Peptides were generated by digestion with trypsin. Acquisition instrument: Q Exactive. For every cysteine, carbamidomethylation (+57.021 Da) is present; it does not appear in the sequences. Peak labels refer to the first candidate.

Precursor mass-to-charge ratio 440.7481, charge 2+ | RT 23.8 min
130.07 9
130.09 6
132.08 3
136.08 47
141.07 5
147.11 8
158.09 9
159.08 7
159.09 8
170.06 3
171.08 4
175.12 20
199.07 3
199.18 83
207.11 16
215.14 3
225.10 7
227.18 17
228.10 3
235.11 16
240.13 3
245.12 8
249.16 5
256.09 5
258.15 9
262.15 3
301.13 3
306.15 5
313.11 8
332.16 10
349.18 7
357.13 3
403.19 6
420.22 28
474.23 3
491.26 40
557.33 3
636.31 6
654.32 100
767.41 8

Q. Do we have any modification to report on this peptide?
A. No, nothing to report.

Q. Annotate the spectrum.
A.
175.12 y1
262.15 y2
349.18 y3
420.22 y4
491.26 y5
654.32 y6
767.41 y7
227.18 b2
158.09 y1-NH3
245.12 y2-NH3
332.16 y3-NH3
403.19 y4-NH3
474.23 y5-NH3
636.31 y6-H2O
199.18 a2
141.07 internal AS-H2O
159.08 internal AS
207.11 internal YA-CO
235.11 internal YA
306.15 internal YAA
136.08 Imm-Y

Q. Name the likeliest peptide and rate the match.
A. LIYAASSR
Confidence: 99%

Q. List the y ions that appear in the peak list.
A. y1, y2, y3, y4, y5, y6 and y7.

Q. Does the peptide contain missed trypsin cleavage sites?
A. The peptide contains none.

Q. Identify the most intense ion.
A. The peak at m/z 654.32 is assigned to y6, which represents the last 6 residues (YAASSR), charge 1+.